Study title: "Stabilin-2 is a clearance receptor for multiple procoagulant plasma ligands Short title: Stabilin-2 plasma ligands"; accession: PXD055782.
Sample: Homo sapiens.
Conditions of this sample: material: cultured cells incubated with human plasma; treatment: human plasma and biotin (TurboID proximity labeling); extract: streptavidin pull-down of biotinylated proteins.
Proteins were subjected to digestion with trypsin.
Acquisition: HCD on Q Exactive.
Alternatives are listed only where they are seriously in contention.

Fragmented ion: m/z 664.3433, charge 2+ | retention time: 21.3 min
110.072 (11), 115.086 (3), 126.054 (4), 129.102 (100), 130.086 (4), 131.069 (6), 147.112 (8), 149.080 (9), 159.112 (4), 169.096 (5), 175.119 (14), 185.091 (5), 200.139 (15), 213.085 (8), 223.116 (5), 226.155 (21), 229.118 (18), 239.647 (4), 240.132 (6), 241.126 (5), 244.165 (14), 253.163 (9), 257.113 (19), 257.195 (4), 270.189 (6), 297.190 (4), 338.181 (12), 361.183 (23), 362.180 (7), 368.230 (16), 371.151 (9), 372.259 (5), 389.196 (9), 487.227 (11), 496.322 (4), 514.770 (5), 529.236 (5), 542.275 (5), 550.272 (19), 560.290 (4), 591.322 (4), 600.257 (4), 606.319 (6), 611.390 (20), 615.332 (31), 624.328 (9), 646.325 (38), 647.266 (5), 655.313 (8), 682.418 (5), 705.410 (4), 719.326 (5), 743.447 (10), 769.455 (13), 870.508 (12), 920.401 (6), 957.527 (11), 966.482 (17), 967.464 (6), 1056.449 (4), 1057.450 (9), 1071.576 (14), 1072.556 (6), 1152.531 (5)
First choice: [+26.0157]-TENSTSAPAAKPK
Posterior probability: 80%
Close rivals: none in contention
Neutral mass: 1326.672 Da
What each peak is: y1-H2O 129.102; y1-NH3 130.086; y1 147.112; y2-H2O 226.155; a2 229.118; internal-APA 240.132; y2 244.165; b2 257.113; internal-AKP 297.190; internal-PAAK 368.230; b3 371.151; y3 372.259; y6 611.390; y7 682.418; y8 769.455; y9 870.508; y10 957.527; y11 1071.576